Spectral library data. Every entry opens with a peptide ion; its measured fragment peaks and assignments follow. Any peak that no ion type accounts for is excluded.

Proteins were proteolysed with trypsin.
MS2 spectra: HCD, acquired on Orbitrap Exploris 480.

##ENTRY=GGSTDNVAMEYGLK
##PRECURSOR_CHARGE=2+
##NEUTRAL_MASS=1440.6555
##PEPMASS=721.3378
129.102; 999 "y1-H2O"
147.113; 456 "y1"
1024.514; 324 "y9"
910.469; 320 "y8"
740.364; 315 "y6"
1139.538; 311 "y10"
480.283; 253 "y4"
317.217; 196 "y3"
130.086; 193 "y1-NH3"
Assignment confidence: 0.99

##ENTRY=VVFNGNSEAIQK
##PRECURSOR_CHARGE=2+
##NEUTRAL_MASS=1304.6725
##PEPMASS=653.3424
171.149; 999 "a2"
1107.541; 797 "y10"
199.144; 603 "b2"
120.081; 518 "immonium F"
960.473; 486 "y9"
846.429; 463 "y8"
1090.516; 174 "y10-NH3"
675.367; 151 "y6"
275.171; 140 "y2"
262.118; 131 "internal FN"
147.113; 129 "y1"
459.292; 117 "y4"
789.408; 105 "y7"
943.445; 97 "y9-NH3"
554.273; 92 "y10 2+"
258.144; 91 "y2-NH3"
388.255; 79 "y3"
129.102; 73 "y1-H2O"
545.764; 73 "y10-NH3 2+"
588.334; 69 "y5"
257.160; 56 "y2-H2O"
545.269; 50 "y10-H2O 2+"
346.212; 49 "b3"
234.123; 46 "internal FN-CO"
130.086; 43 "y1-NH3"
1206.610; 41 "y11"
829.404; 40 "y8-NH3"
Assignment confidence: 0.99